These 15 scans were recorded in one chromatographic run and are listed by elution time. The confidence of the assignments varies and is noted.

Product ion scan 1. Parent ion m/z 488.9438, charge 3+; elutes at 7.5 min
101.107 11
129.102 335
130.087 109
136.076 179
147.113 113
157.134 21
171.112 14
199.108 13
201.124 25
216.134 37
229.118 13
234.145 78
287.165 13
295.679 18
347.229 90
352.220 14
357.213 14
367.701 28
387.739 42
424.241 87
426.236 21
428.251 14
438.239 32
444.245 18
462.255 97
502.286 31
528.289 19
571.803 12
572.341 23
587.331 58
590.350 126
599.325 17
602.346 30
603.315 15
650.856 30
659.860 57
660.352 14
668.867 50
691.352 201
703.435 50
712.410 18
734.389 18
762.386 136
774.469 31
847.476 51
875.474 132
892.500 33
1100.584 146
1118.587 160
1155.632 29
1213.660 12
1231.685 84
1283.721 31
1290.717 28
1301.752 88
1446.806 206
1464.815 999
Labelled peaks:
147.113: y1
462.255: y4
590.350: y5
295.679: y5++
703.435: y6
352.220: y6++
762.386: b6
875.474: b7
438.239: b7++
502.286: b8++
603.315: b10++
659.860: b11++
129.102: y1-H2O
130.087: y1-NH3
357.213: y3-H2O
444.245: y4-H2O
572.341: y5-H2O
287.165: y5-NH3++
650.856: b11-H2O++
734.389: a6
847.476: a7
1464.815: precursor
101.107: immonium K
Proposed peptides:
- MTMK[Trimethyl]DLLKSDLK, probability 35%

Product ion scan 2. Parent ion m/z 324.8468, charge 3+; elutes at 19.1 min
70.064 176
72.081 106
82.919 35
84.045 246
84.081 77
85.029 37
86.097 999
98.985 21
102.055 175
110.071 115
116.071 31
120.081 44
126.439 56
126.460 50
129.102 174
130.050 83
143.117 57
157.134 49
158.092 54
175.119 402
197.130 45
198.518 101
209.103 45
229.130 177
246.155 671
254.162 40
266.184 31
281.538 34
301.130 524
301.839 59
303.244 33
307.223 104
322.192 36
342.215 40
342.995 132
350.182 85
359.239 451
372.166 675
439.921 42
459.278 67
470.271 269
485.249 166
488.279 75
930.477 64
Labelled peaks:
175.119: y1
246.155: y2
359.239: y3
488.279: y4
301.130: b2
372.166: b3
485.249: b4
158.092: y1-NH3
229.130: y2-NH3
342.215: y3-NH3
470.271: y4-H2O
209.103: internal HA
84.045: immonium E-H2O
86.097: immonium L/I
102.055: immonium E
110.071: immonium H
Proposed peptides:
- YHALELAR, probability 99%
Mods: none; Molecular formula: C44H69N13O12; Calculated monoisotopic mass: 971.5189 Da; Error: -0.3 ppm; Cleavages seen: 6 of 7; From protein: Methyltransferase (SMACR_05314, A0A8S8ZY20); Protein positions: 132-139

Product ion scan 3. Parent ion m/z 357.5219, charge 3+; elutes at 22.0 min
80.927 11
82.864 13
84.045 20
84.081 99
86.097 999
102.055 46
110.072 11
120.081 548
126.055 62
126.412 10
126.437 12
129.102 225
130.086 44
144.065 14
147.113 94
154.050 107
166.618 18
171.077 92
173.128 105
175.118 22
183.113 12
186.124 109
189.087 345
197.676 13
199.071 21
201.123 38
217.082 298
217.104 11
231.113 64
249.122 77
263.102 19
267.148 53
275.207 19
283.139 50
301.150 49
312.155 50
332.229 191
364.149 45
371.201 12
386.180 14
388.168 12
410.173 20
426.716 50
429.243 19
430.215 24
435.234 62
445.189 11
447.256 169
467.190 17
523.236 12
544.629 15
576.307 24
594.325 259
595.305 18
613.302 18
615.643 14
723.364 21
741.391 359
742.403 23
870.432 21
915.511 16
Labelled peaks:
147.113: y1
275.207: y2
332.229: y3
166.618: y3++
447.256: y4
594.325: y5
741.391: y6
371.201: y6++
870.432: y7
201.123: b2
129.102: y1-H2O
130.086: y1-NH3
429.243: y4-H2O
576.307: y5-H2O
426.716: y7-H2O++
183.113: b2-H2O
312.155: b3-H2O
173.128: a2
186.124: internal GK
189.087: internal SE-CO
199.071: internal SE-H2O
217.082: internal SE
263.102: internal FD
301.150: internal DGK
364.149: internal SEF
410.173: internal FFD
467.190: internal FFDG
84.045: immonium E-H2O
84.081: immonium K-NH3
86.097: immonium L/I
102.055: immonium E
120.081: immonium F
Proposed peptides:
- LSEFFDGKK, probability 99%
Mods: none; Molecular formula: C50H75N11O15; Calculated monoisotopic mass: 1069.5444 Da; Error: -0.5 ppm; Cleavages seen: 7 of 8; From protein: non-chaperonin molecular chaperone ATPase (SMACR_04972, A0A8S8ZGD3); Protein positions: 439-447

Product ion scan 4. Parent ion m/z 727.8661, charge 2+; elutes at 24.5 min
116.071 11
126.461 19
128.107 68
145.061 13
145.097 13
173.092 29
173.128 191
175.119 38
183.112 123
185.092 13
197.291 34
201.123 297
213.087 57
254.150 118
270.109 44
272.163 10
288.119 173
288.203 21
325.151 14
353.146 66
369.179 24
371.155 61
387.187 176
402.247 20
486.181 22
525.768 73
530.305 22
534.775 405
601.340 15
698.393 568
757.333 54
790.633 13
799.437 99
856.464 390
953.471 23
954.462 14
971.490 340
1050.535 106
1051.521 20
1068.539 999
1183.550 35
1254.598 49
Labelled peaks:
175.119: y1
288.203: y2
402.247: y3
530.305: y4
601.340: y5
698.393: y6
799.437: y7
856.464: y8
971.490: y9
1068.539: y10
534.775: y10++
1254.598: y12
201.123: b2
272.163: b3
387.187: b4
757.333: b8
953.471: y9-H2O
954.462: y9-NH3
1050.535: y10-H2O
1051.521: y10-NH3
525.768: y10-H2O++
183.112: b2-H2O
254.150: b3-H2O
369.179: b4-H2O
173.128: a2
145.097: internal TA-CO
173.092: internal TA
185.092: internal DP-CO
213.087: internal DP
270.109: internal PN[Deamidated]G
288.119: internal TAD
371.155: internal PN[Deamidated]GT
Proposed peptides:
- VTADPN[Deamidated]GTPAQNLR, probability 99%
Mods: deamidation on N6; Molecular formula: C60H99N19O23; Calculated monoisotopic mass: 1453.7161 Da; Error: +1.0 ppm; Cleavages seen: 12 of 13; From protein: Uncharacterized protein (SMACR_01469, A0A8S8ZTA1); Protein positions: 388-401

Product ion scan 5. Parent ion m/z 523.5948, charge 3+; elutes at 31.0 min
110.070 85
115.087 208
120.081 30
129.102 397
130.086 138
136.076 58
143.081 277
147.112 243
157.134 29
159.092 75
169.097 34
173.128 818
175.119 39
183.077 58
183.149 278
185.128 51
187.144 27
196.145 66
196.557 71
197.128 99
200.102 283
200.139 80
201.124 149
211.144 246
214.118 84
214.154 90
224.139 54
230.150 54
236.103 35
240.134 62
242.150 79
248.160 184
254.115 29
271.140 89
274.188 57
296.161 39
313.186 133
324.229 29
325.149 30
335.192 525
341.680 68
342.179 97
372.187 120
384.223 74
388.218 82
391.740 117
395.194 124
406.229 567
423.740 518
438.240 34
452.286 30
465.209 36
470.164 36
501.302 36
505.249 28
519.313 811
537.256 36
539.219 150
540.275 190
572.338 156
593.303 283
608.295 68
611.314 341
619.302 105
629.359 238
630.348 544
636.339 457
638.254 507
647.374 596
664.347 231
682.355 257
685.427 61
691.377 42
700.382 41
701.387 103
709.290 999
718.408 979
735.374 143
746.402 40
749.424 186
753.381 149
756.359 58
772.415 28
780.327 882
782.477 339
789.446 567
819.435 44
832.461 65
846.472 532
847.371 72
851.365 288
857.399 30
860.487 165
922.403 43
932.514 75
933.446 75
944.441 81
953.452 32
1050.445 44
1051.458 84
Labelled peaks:
147.112: y1
248.160: y2
335.192: y3
406.229: y4
519.313: y5
647.374: y6
718.408: y7
789.446: y8
860.487: y9
470.164: b4
638.254: b6
709.290: b7
780.327: b8
851.365: b9
922.403: b10
129.102: y1-H2O
130.086: y1-NH3
230.150: y2-H2O
159.092: y3-H2O++
388.218: y4-H2O
501.302: y5-H2O
629.359: y6-H2O
630.348: y6-NH3
701.387: y7-NH3
772.415: y8-NH3
143.081: b3-H2O++
372.187: b4-H3PO4
540.275: b6-H3PO4
611.314: b7-H3PO4
682.355: b8-H3PO4
341.680: b8-H3PO4++
753.381: b9-H3PO4
157.134: internal LA-CO
169.097: internal PA
185.128: internal LA
200.102: internal AQ
214.118: internal AAA
214.154: internal QL-CO
240.134: internal PAA
242.150: internal QL
271.140: internal AAQ
313.186: internal AQL
342.179: internal AAAQ
384.223: internal AAQL
Proposed peptides:
- KSSS[Phospho]PAAAAAQLASTK, probability 45%
- KS[Phospho]SSPAAAAAQLASTK, probability 30%
- KSS[Phospho]SPAAAAAQLASTK, probability 25%
The site of the modification is ambiguous.
From protein: adenine phosphoribosyltransferase (SMACR_04987, A0A8S8ZF45); Protein positions: 37-52

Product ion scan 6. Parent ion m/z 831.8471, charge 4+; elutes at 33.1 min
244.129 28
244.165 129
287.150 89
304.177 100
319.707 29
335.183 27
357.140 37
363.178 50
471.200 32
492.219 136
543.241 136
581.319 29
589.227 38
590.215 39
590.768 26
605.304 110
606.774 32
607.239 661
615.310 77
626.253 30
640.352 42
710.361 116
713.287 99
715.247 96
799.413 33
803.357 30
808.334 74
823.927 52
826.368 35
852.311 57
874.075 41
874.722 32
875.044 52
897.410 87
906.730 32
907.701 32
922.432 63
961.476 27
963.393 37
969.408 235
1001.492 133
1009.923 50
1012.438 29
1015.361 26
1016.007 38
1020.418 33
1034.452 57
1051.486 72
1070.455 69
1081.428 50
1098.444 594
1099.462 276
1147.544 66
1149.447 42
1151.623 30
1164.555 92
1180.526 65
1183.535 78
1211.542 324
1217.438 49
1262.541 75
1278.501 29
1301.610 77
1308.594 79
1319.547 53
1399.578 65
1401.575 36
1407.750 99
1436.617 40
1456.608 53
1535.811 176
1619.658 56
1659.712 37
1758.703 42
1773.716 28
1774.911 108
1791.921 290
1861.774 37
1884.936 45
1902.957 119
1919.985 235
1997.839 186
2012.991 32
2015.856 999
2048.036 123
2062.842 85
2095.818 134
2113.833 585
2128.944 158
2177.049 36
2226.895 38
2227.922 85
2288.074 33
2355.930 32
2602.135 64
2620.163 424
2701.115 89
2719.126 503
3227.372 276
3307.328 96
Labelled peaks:
244.165: y2
626.253: y6
713.287: y7
357.140: y7++
826.368: y8
897.410: y9
1012.438: y10
1099.462: y11
1262.541: y12
1399.578: y13
2113.833: y20
2226.895: y21
2355.930: y22
906.730: y26+++
244.129: b2
492.219: b4
607.239: b5
969.408: b9
1098.444: b10
1211.542: b11
1308.594: b12
963.393: b18++
2062.842: b19
615.310: y7-H3PO4
1001.492: y11-H3PO4
1164.555: y12-H3PO4
1301.610: y13-H3PO4
1659.712: y16-H3PO4
1861.774: y18-H3PO4
2015.856: y20-H3PO4
2095.818: y20-H2O
2128.944: y21-H3PO4
2620.163: y26-H3PO4
2701.115: y26-NH3
543.241: b5-CH4SO
589.227: b5-H2O
590.215: b5-NH3
1034.452: b10-CH4SO
1081.428: b10-NH3
1147.544: b11-CH4SO
1070.455: a10
1183.535: a11
363.178: internal PGAH
605.304: internal PGAHEL
Proposed peptides:
- KDTM[Oxidation]DPGAHELPGSDNEDHYSDAISGSAS[Phospho]PK, probability 70%
- KDTM[Oxidation]DPGAHELPGSDNEDHYSDAISGS[Phospho]ASPK, probability 20%
- KDTM[Oxidation]DPGAHELPGSDNEDHYSDAIS[Phospho]GSASPK, probability 5%
The site of the modification is ambiguous.
From protein: Uncharacterized protein (SMACR_00628, A0A8S8ZR78); Protein positions: 14-44

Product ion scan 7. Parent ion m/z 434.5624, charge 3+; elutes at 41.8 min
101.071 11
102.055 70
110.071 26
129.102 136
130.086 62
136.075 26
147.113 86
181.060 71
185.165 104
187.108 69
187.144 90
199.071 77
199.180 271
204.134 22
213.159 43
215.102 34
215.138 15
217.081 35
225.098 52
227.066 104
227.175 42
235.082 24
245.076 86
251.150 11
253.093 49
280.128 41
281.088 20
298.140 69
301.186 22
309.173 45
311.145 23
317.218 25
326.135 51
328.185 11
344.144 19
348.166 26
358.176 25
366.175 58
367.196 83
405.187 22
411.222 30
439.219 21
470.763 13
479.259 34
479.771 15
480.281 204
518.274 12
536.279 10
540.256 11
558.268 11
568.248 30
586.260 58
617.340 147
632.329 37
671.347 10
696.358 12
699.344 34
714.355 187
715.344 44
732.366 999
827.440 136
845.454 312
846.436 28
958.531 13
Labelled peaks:
147.113: y1
367.196: y3
480.281: y4
617.340: y5
309.173: y5++
732.366: y6
845.454: y7
958.531: y8
479.771: y8++
245.076: b2
344.144: b3
129.102: y1-H2O
130.086: y1-NH3
715.344: y6-NH3
358.176: y6-NH3++
227.066: b2-H2O
326.135: b3-H2O
439.219: b4-H2O
102.055: a1
217.081: a2
185.165: internal VL-CO
187.108: internal DV-CO
199.180: internal LI-CO
213.159: internal VL
215.102: internal DV
225.098: internal N[Deamidated]H-CO
227.175: internal LI
251.150: internal HL
253.093: internal N[Deamidated]H
328.185: internal DVL
366.175: internal IN[Deamidated]H
479.259: internal LIN[Deamidated]H
110.071: immonium H
136.075: immonium Y
Proposed peptides:
- EDVLIN[Deamidated]HLGYK, probability 99%
Mods: deamidation on N6; Molecular formula: C59H92N14O19; Calculated monoisotopic mass: 1300.6663 Da; Error: -0.7 ppm; Cleavages seen: 8 of 10; From protein: Glutamate pyruvate transaminase (SMACR_06144, A0A8S8ZJI5); Protein positions: 87-97

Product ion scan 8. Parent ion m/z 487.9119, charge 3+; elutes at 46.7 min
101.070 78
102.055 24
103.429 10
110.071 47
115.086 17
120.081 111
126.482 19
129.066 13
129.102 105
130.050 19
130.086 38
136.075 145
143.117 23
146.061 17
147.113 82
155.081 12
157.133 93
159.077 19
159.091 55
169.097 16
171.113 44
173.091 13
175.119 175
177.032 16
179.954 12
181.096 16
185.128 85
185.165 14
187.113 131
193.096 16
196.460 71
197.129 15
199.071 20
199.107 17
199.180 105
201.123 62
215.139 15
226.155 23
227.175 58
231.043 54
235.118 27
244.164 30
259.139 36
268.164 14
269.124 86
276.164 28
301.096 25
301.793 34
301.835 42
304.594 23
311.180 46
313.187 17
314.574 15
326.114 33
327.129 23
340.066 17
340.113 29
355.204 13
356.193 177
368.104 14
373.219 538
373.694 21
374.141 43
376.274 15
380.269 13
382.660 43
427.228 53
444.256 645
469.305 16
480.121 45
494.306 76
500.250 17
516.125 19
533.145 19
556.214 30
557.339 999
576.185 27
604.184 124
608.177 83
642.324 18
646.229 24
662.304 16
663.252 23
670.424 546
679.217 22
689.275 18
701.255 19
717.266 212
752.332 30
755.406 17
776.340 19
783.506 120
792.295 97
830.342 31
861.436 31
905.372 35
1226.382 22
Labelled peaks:
175.119: y1
276.164: y2
373.219: y3
187.113: y3++
444.256: y4
557.339: y5
670.424: y6
783.506: y7
480.121: b2
608.177: b3
679.217: b4
792.295: b5
259.139: y2-NH3
355.204: y3-H2O
356.193: y3-NH3
427.228: y4-NH3
157.133: internal AL-CO
169.097: internal AP
171.113: internal PT-CO
181.096: internal PT-H2O
185.128: internal AL
199.107: internal PT
199.180: internal LI-CO
227.175: internal LI
313.187: internal QAL
101.070: immonium Q
Proposed peptides:
- AC[Glutathione]QALILAPTR, probability 90%
Mods: glutathionylation on C2; Molecular formula: C60H104N18O20S2; Calculated monoisotopic mass: 1460.7116 Da; Error: +1.6 ppm; Cleavages seen: 9 of 10; From protein: ATP-dependent RNA helicase eIF4A (SMACR_00367, A0A8S8ZRD4); Protein positions: 92-102

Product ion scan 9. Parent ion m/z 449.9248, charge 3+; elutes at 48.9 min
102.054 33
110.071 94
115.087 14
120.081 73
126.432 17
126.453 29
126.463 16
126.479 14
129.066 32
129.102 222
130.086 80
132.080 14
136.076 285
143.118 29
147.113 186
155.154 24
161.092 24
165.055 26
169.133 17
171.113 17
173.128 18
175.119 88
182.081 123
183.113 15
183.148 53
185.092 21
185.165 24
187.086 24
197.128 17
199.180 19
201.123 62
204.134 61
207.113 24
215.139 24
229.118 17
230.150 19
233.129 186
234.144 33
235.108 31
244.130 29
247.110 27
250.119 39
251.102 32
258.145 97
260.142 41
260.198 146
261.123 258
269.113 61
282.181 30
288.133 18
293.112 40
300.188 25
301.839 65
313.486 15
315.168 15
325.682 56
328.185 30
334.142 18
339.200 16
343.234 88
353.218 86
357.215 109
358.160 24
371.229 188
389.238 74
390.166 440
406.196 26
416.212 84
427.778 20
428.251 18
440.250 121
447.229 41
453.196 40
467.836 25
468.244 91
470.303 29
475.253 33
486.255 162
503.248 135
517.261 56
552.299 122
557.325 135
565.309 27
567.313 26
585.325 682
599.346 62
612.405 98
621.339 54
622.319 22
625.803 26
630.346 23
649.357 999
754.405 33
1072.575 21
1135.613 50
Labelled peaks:
147.113: y1
260.198: y2
389.238: y3
552.299: y4
649.357: y5
258.145: b2
371.229: b3
486.255: b4
585.325: b5
129.102: y1-H2O
130.086: y1-NH3
353.218: b3-H2O
468.244: b4-H2O
567.313: b5-H2O
230.150: a2
343.234: a3
557.325: a5
201.123: internal LD-CO
229.118: internal LD
233.129: internal PY-CO
261.123: internal PY
293.112: internal YE
328.185: internal LDV
358.160: internal ELD
390.166: internal PYE
406.196: internal YEL
503.248: internal IPYE
102.054: immonium E
136.076: immonium Y
Proposed peptides:
- KELDVIPYELK selected as M+1, probability 99%
Mods: none; Molecular formula: C63H103N13O19; Calculated monoisotopic mass: 1345.7493 Da; Cleavages seen: 9 of 10; From protein: tRNA (guanine(37)-N1)-methyltransferase (TRM5, A0A8S8ZZ40); Protein positions: 69-79

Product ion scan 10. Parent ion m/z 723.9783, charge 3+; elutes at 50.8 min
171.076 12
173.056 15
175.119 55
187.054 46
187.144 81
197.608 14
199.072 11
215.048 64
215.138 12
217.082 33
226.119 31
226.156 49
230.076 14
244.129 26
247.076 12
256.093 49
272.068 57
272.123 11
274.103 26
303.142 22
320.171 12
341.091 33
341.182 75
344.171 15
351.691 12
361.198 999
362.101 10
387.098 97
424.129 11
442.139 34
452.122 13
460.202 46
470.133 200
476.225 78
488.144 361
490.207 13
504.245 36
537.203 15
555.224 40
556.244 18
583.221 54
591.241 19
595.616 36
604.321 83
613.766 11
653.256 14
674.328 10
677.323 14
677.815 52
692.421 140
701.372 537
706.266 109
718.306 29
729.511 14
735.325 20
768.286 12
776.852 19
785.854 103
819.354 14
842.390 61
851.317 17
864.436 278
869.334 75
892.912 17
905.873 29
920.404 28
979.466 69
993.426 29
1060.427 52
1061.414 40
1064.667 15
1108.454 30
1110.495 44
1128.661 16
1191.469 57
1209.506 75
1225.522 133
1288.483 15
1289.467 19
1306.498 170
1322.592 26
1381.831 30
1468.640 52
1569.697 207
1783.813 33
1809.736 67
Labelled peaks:
175.119: y1
361.198: y2
476.225: y3
604.321: y4
701.372: y5
864.436: y6
979.466: y7
1110.495: y8
1225.522: y9
677.323: y10++
1468.640: y11
1569.697: y12
1783.813: y14
215.048: b2
272.068: b3
387.098: b4
488.144: b5
1060.427: b10
1191.469: b11
1306.498: b12
1809.736: b16
344.171: y2-NH3
776.852: y12-NH3++
470.133: b5-H2O
583.221: b6-H2O
1288.483: b12-H2O
1289.467: b12-NH3
187.054: a2
718.306: precursor-NH3+++
173.056: internal GD
187.144: internal TI-CO
199.072: internal DT-H2O
215.138: internal TI
217.082: internal DT
226.156: internal PK
244.129: internal DK
247.076: internal DM
256.093: internal GDT-H2O
274.103: internal GDT
341.182: internal PKD
362.101: internal DMD
460.202: internal TDKD
504.245: internal DYPK
Proposed peptides:
- C[Pyro-carbamidomethyl]AGDTITDKDMDYPKDWR, probability 75%

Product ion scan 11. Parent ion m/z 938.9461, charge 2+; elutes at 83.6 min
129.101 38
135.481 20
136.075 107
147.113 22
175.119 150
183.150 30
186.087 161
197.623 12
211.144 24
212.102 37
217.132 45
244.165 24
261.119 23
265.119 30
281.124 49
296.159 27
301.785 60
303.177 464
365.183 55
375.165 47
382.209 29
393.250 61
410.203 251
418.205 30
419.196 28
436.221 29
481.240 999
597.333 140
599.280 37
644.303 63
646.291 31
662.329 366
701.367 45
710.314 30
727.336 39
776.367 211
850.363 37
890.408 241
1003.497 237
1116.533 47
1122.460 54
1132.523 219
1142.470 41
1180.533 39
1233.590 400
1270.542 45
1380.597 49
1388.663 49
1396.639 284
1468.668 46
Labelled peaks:
175.119: y1
303.177: y2
418.205: y3
662.329: y5
776.367: y6
890.408: y7
1003.497: y8
1132.523: y9
1233.590: y10
1396.639: y11
296.159: b3
410.203: b4
481.240: b5
644.303: b6
727.336: b7-H2O
382.209: a4
186.087: internal AN
212.102: internal NP
265.119: internal YT
136.075: immonium Y
Proposed peptides:
- [Glu->pyro-Glu]-EIANAYTELNNPFDQR, probability 75%

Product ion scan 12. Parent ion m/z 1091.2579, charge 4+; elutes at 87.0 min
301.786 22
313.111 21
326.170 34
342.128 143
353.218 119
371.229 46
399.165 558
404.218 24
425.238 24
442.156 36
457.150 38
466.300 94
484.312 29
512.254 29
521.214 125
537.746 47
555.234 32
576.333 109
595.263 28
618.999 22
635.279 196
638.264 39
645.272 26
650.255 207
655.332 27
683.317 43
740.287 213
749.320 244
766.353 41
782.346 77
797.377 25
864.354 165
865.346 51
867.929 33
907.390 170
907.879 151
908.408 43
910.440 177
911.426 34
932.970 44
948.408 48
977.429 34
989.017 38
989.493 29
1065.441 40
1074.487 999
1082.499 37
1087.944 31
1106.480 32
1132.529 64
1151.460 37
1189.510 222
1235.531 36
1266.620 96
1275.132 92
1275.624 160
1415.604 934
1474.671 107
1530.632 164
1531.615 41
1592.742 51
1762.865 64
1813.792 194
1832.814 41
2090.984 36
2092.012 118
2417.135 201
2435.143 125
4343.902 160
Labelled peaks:
521.214: y4
650.255: y5
749.320: y6
864.354: y7
977.429: y8
1074.487: y9
537.746: y9++
1189.510: y10
595.263: y10++
1415.604: y12
1530.632: y13
1813.792: y15
907.390: y15++
635.279: b5
782.346: b6
910.440: b7
1592.742: b14
1762.865: b16
989.017: b18++
2092.012: b19
1132.529: b21++
1275.132: b24++
989.493: b8-H2O
1275.624: b11-H2O
1266.620: b24-NH3++
326.170: internal DPL
342.128: internal DPE
399.165: internal PWD
425.238: internal PLDV
740.287: internal PWDPED
Proposed peptides:
- AYREDFKPTQGGEIGITLN[Deamidated]GDATLPWDPEDPLDVEAC[Carbamidomethyl]DR, probability 50%
- AYREDFKPTQ[Deamidated]GGEIGITLNGDATLPWDPEDPLDVEAC[Carbamidomethyl]DR, probability 10%
The site of the modification is ambiguous.

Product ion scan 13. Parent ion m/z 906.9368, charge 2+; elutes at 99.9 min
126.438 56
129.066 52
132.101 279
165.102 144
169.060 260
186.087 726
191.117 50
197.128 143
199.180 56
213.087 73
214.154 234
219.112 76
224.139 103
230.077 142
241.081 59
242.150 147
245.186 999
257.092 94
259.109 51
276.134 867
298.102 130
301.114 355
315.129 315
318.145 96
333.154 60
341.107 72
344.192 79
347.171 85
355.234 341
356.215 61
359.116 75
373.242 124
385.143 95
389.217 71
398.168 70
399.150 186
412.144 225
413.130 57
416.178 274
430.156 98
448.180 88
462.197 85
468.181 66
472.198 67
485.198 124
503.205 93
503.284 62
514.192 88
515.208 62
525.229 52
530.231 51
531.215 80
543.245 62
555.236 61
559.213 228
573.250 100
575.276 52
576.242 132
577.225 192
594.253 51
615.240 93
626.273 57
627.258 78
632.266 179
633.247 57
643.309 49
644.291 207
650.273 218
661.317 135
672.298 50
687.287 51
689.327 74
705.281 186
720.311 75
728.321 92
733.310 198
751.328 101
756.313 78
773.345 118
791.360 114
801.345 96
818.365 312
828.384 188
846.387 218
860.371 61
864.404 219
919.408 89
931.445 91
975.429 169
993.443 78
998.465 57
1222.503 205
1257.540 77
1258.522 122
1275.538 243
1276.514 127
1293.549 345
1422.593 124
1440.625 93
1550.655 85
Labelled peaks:
132.101: y1
245.186: y2
373.242: y3
186.087: b2
315.129: b3
416.178: b4
503.205: b5
650.273: b6
751.328: b7
864.404: b8
993.443: b9
1222.503: b11
1293.549: b12
1440.625: b13
355.234: y3-H2O
356.215: y3-NH3
503.284: y4-NH3
931.445: y8-H2O
169.060: b2-NH3
298.102: b3-NH3
398.168: b4-H2O
399.150: b4-NH3
485.198: b5-H2O
632.266: b6-H2O
633.247: b6-NH3
733.310: b7-H2O
846.387: b8-H2O
975.429: b9-H2O
1275.538: b12-H2O
1276.514: b12-NH3
1422.593: b13-H2O
1550.655: b14-H2O
191.117: internal AF-CO
214.154: internal QI-CO
219.112: internal AF
230.077: internal ND
242.150: internal QI
276.134: internal FQ
301.114: internal NDA
341.107: internal END-H2O
347.171: internal AFQ
359.116: internal END
389.217: internal FQI
430.156: internal ENDA
448.180: internal NDAF
462.197: internal DAFQ
472.198: internal LEND
Proposed peptides:
- GQETSFTLENDAFQIL, probability 99%
Mods: none; Molecular formula: C80H121N19O29; Calculated monoisotopic mass: 1811.8578 Da; Error: +0.7 ppm; Cleavages seen: 13 of 15; From protein: 7alpha-cephem-methoxylase P8 chain (SMACR_02342, A0A8S8ZXA4); Protein positions: 66-81

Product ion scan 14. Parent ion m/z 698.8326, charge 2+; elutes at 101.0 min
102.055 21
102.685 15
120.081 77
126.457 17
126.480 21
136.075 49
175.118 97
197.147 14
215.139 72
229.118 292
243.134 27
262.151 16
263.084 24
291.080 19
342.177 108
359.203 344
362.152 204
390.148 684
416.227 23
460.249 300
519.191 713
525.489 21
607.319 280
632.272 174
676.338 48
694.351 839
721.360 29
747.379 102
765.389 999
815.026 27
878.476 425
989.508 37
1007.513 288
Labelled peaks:
175.118: y1
262.151: y2
359.203: y3
460.249: y4
607.319: y5
694.351: y6
765.389: y7
878.476: y8
1007.513: y9
291.080: b2
390.148: b3
519.191: b4
632.272: b5
342.177: y3-NH3
676.338: y6-H2O
747.379: y7-H2O
989.508: y9-H2O
263.084: a2
362.152: a3
215.139: internal EL-CO
229.118: internal VE
243.134: internal EL
102.055: immonium E
120.081: immonium F
Proposed peptides:
- C[Pyro-carbamidomethyl]FVELASFTPSR, probability 75%

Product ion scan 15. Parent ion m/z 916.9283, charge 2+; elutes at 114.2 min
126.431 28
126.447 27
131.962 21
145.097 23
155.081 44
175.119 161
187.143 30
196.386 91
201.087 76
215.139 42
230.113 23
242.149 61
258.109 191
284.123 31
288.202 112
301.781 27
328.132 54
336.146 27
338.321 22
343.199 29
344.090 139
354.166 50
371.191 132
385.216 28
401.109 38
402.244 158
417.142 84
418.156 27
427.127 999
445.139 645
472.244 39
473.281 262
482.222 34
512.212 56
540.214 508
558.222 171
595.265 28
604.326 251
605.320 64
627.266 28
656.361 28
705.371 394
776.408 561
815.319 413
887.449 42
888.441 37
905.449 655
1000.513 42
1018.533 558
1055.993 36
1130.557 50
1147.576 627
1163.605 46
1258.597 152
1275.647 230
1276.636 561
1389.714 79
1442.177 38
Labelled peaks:
175.119: y1
288.202: y2
402.244: y3
473.281: y4
604.326: y5
705.371: y6
776.408: y7
905.449: y8
1018.533: y9
1147.576: y10
1275.647: y11
344.090: b3
445.139: b4
558.222: b5
815.319: b7
385.216: y3-NH3
887.449: y8-H2O
1000.513: y9-H2O
1130.557: y10-NH3
1258.597: y11-NH3
427.127: b4-H2O
540.214: b5-H2O
417.142: a4
187.143: internal TL-CO
201.087: internal EA
215.139: internal TL
230.113: internal QE-CO
242.149: internal LQ
258.109: internal QE
343.199: internal TLQ
371.191: internal LQE
Proposed peptides:
- C[Pyro-carbamidomethyl]EATLQELEATMANLR, probability 70%

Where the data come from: The sample under study is from Sordaria macrospora. Sample details: strain: R19027 (wild type); genotype: wild type; genome: PRJNA391581; material: mycelium; time: 7 days; medium: BMM liquid medium; method: trypsin digestion, pH 8. The peptides come from proteins digested with trypsin.